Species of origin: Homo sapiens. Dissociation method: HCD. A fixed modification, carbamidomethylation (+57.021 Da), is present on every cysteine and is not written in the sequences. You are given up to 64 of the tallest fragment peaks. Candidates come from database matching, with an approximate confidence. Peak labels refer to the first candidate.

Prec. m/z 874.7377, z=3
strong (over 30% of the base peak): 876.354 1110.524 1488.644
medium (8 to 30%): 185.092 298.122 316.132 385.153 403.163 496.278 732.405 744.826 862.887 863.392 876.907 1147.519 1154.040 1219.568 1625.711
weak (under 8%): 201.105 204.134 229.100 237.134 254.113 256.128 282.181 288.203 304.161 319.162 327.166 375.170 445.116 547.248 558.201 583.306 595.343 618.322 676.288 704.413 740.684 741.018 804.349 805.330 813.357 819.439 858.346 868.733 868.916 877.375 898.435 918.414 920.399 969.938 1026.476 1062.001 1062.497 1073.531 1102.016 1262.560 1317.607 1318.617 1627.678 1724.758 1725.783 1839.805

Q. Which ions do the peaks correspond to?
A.
  185.092 b2
  201.105 internal PM-CO
  229.100 internal PM
  237.134 internal VH
  256.128 internal SPA
  282.181 internal PAL
  298.122 b3-H2O
  304.161 y2
  316.132 b3
  375.170 a4
  385.153 b4-H2O
  403.163 b4
  496.278 internal PALVD
  547.248 y4
  595.343 internal PALVDV
  676.288 y5
  744.826 y12^2+
  804.349 y13-H2O^2+
  805.330 y6
  813.357 y13^2+
  862.887 y14^2+
  863.392 y14^2+ isotope
  868.733 parent-H2O^3+
  898.435 b9
  918.414 y7
  920.399 y15^2+
  969.938 y16^2+
  1026.476 y17^2+
  1062.001 y18^2+
  1062.497 y18^2+ isotope
  1102.016 y19-NH3^2+
  1110.524 y19^2+
  1147.519 y9
  1154.040 y20^2+
  1219.568 y21^2+
  1262.560 y10
  1488.644 y12
  1625.711 y13
  1724.758 y14
  1839.805 y15

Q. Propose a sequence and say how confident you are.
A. SPMSPALVDVHPEDTQLEENEER
Match probability: 0.99
Could also be: none found